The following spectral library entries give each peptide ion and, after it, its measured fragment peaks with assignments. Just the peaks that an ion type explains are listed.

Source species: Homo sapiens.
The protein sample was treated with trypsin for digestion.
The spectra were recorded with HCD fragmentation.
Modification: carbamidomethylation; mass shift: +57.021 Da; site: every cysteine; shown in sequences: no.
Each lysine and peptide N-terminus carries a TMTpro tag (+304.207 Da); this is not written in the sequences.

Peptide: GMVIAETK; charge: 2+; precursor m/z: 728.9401
(305.215 29) <whole tag>
(362.237 27) <b1>
(451.321 42) <y1>
(465.283 18) <a2>
(493.277 67) <b2>
(552.369 45) <y2>
(564.351 24) <a3>
(592.346 100) <b3>
(663.399 6) <y3-H2O>
(677.434 10) <a4>
(681.411 35) <y3>
(705.430 81) <b4>
(719.933 4) <prec-H2O^2+>
(734.439 5) <y4-H2O>
(752.448 60) <y4>
(776.466 41) <b5>
(865.531 33) <y5>
(877.514 6) <a6>
(905.509 48) <b6>
(964.597 14) <y6>
(988.544 3) <b7-H2O>
(1006.558 17) <b7>
(1095.641 7) <y7>
Probability correct: 0.99